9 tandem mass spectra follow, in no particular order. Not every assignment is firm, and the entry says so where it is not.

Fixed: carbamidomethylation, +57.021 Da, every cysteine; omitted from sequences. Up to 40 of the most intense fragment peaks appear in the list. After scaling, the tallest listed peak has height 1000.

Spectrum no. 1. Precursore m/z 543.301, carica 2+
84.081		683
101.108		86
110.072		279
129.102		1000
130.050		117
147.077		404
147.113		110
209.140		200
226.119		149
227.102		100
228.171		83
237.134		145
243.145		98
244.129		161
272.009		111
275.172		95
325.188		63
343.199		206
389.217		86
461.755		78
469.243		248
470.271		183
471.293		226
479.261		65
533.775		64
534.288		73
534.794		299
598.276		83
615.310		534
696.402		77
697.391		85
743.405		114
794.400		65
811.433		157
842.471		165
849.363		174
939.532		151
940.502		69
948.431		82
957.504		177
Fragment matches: 147.08 = y1, 275.17 = y2, 389.22 = y3, 615.31 = y5, 743.41 = y6, 842.47 = y7, 957.50 = y8, 479.26 = y8^2, 244.13 = b2, 343.20 = b3, 471.29 = b4, 697.39 = b6, 811.43 = b7, 939.53 = b8, 470.27 = b8^2, 130.05 = y1-NH3, 598.28 = y5-NH3, 226.12 = b2-H2O, 227.10 = b2-NH3, 325.19 = b3-H2O, 794.40 = b7-NH3, 461.76 = b8-NH3^2, 101.11 = a1, 534.79 = precursor-NH3^2, 228.17 = internal-VK, 243.15 = internal-NK, 469.24 = internal-KPEN, 84.08 = Imm-K-NH3
Match: KDVKPENKQ
Est. probability: 99%
Molecular formula: C46H80N14O16
Theoretical neutral mass: 1084.5877 Da
Protein: Periphilin-1 (PPHLN1, Q8NEY8)
Observed mass: 1084.587 Da

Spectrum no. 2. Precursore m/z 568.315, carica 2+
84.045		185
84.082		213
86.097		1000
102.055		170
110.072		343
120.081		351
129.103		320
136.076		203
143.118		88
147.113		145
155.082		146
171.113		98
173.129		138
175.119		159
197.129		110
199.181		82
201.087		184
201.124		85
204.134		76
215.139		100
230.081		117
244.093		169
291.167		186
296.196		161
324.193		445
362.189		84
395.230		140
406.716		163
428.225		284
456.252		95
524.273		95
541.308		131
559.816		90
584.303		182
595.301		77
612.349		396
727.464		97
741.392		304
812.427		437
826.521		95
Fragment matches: 147.11 = y1, 204.13 = y2, 291.17 = y3, 428.23 = y4, 541.31 = y5, 612.35 = y6, 741.39 = y7, 812.43 = y8, 406.72 = y8^2, 456.25 = y9^2, 324.19 = b3, 395.23 = b4, 524.27 = b5, 129.10 = y1-H2O, 362.19 = y7-H2O^2, 84.05 = a1, 197.13 = a2, 296.20 = a3, 143.12 = internal-VA-CO, 171.11 = internal-VA, 201.09 = internal-AE, 84.08 = Imm-K-NH3, 86.10 = Imm-L/I, 102.06 = Imm-E, 110.07 = Imm-H
Match: [Gln->pyro-Glu]-QLVAEAIHSGK
Est. probability: 99%
Molecular formula: C50H82N14O16
Theoretical neutral mass: 1134.6033 Da
Protein: Kanadaptin (SLC4A1AP, Q9BWU0)
Observed mass: 1134.615 Da

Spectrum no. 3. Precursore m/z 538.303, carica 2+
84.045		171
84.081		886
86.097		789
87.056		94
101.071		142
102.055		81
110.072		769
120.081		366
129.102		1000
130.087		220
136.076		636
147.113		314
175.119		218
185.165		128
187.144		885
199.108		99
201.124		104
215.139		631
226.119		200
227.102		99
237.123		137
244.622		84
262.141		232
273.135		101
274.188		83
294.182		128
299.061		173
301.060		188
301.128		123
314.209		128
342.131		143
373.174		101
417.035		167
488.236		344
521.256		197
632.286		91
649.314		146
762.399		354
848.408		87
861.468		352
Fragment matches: 147.11 = y1, 521.26 = y5, 649.31 = y6, 762.40 = y7, 861.47 = y8, 215.14 = b2, 314.21 = b3, 129.10 = y1-H2O, 130.09 = y1-NH3, 632.29 = y6-NH3, 187.14 = a2, 84.05 = Imm-E-H2O, 84.08 = Imm-K-NH3, 86.10 = Imm-L/I, 101.07 = Imm-Q, 102.06 = Imm-E
Match: TLVLQTSEGK
Est. probability: 99%
Molecular formula: C46H82N12O17
Theoretical neutral mass: 1074.5921 Da
Protein: Isoform 5 of E3 ubiquitin-protein ligase TRIM9 (TRIM9, Q9C026-5)
Observed mass: 1074.591 Da

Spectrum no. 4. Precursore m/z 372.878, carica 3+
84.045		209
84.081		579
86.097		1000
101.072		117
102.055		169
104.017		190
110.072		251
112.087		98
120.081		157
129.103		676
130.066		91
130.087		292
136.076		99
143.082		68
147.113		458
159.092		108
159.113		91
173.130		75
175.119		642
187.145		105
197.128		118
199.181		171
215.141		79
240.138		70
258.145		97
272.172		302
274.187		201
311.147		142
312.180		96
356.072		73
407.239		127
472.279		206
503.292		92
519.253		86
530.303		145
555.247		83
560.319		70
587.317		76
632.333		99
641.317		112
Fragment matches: nothing assigned
Match: unidentified
Observed mass: 1115.612 Da

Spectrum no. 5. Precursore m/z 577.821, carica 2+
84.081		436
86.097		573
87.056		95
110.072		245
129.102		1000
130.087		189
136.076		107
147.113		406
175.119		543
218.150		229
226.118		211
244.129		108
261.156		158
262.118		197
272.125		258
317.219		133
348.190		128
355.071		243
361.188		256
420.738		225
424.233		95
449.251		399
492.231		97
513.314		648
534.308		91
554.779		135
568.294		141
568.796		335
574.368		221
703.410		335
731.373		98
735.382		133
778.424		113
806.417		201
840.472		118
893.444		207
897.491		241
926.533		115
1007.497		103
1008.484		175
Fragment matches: 175.12 = y1, 574.37 = y5, 703.41 = y6, 840.47 = y7, 420.74 = y7^2, 897.49 = y8, 449.25 = y8^2, 534.31 = y10^2, 84.08 = Imm-K-NH3, 86.10 = Imm-L/I, 110.07 = Imm-H
Match: SGIGHEASLKR
Est. probability: 99%
Molecular formula: C48H83N17O16
Theoretical neutral mass: 1153.6204 Da
Protein: G patch domain-containing protein 11 (GPATCH11, Q8N954)
Observed mass: 1153.627 Da

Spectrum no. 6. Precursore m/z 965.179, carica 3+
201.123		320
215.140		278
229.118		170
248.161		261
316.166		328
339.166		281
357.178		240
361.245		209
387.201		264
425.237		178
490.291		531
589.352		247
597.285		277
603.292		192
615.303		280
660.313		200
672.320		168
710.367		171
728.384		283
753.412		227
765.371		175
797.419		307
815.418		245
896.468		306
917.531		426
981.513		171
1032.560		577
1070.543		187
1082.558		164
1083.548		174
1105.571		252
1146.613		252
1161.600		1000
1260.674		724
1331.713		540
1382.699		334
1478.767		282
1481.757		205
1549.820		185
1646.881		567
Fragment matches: 248.16 = y2, 361.25 = y3, 490.29 = y4, 589.35 = y5, 917.53 = y8, 1032.56 = y9, 1161.60 = y10, 1260.67 = y11, 1331.71 = y12, 1478.77 = y13, 1549.82 = y14, 1646.88 = y15, 229.12 = b2, 615.30 = b6, 728.38 = b7, 815.42 = b8, 981.51 = y18-H2O^2, 597.29 = b6-H2O, 710.37 = b7-H2O, 896.47 = b9-H2O, 201.12 = a2, 215.14 = internal-LT, 316.17 = internal-FPA, 387.20 = internal-PAFA
Match: EVDASLLSVVSFPAFAVEDSQLVELTK
Est. probability: 99%
Molecular formula: C131H209N29O44
Theoretical neutral mass: 2892.5008 Da
Protein: Phosphorylase b kinase regulatory subunit alpha, skeletal muscle isoform (PHKA1, P46020)
Observed mass: 2892.515 Da

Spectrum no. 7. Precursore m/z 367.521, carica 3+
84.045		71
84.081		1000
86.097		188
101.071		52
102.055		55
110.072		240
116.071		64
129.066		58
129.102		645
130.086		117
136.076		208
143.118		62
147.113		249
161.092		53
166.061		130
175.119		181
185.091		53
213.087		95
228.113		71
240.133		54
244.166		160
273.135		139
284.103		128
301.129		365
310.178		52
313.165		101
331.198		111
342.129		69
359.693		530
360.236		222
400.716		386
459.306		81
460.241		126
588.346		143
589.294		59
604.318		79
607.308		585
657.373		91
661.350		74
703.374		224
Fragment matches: 175.12 = y1, 360.24 = y3, 459.31 = y4, 588.35 = y5, 703.37 = y6, 400.72 = y7^2, 313.17 = y8^3, 301.13 = b2, 460.24 = y8-H2O^2, 273.14 = a2, 342.13 = internal-PDE, 84.05 = Imm-E-H2O, 84.08 = Imm-K-NH3, 102.06 = Imm-E, 110.07 = Imm-H, 136.08 = Imm-Y
Match: YHPDEVGKR
Est. probability: 99%
Molecular formula: C48H73N15O15
Theoretical neutral mass: 1099.5411 Da
Protein: Serrate RNA effector molecule homolog (SRRT, Q9BXP5)
Observed mass: 1099.541 Da

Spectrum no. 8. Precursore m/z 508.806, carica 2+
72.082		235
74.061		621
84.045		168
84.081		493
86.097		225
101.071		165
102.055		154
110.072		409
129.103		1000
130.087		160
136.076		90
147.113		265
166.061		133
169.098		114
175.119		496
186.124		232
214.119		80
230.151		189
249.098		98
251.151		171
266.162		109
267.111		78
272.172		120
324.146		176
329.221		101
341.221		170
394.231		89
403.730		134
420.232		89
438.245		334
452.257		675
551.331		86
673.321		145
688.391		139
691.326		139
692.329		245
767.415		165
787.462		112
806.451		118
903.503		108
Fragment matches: 147.11 = y1, 438.25 = y4, 551.33 = y5, 688.39 = y6, 787.46 = y7, 394.23 = y7^2, 230.15 = b2, 329.22 = b3, 129.10 = y1-H2O, 130.09 = y1-NH3, 266.16 = y2-H2O, 74.06 = a1, 72.08 = Imm-V, 84.08 = Imm-K-NH3, 86.10 = Imm-L/I, 110.07 = Imm-H
Match: TKVHLPGHK
Est. probability: 99%
Molecular formula: C46H77N15O11
Theoretical neutral mass: 1015.5927 Da
Protein: YLP motif-containing protein 1 (YLPM1, P49750)
Observed mass: 1015.597 Da

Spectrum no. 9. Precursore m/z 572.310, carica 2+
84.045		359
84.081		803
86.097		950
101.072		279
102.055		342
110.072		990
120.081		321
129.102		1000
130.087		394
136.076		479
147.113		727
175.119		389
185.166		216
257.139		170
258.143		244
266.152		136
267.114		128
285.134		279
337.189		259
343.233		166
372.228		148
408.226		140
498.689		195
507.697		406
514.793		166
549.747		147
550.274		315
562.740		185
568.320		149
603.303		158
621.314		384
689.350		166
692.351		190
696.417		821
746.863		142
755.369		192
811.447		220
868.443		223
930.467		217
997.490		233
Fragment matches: 147.11 = y1, 514.79 = y9^2, 755.37 = b7, 868.44 = b8, 997.49 = b9, 129.10 = y1-H2O, 130.09 = y1-NH3, 258.14 = y2-H2O, 84.05 = Imm-E-H2O, 84.08 = Imm-K-NH3, 86.10 = Imm-L/I, 102.06 = Imm-E
Match: DRISPEGLEK
Est. probability: 90%
Molecular formula: C48H82N14O18
Theoretical neutral mass: 1142.5932 Da
Protein: Telomerase-binding protein EST1A (SMG6, Q86US8)
Observed mass: 1142.605 Da

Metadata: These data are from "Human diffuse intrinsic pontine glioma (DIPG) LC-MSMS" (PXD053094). Sample: Homo sapiens. The sample: material: anti-Flag immunoprecipitate from whole-cell lysate; extract: Flag affinity pull-down, SDS-PAGE gel bands. Protein digestion was performed with trypsin. Instrument used: Q Exactive HF. Fragmentation used: HCD.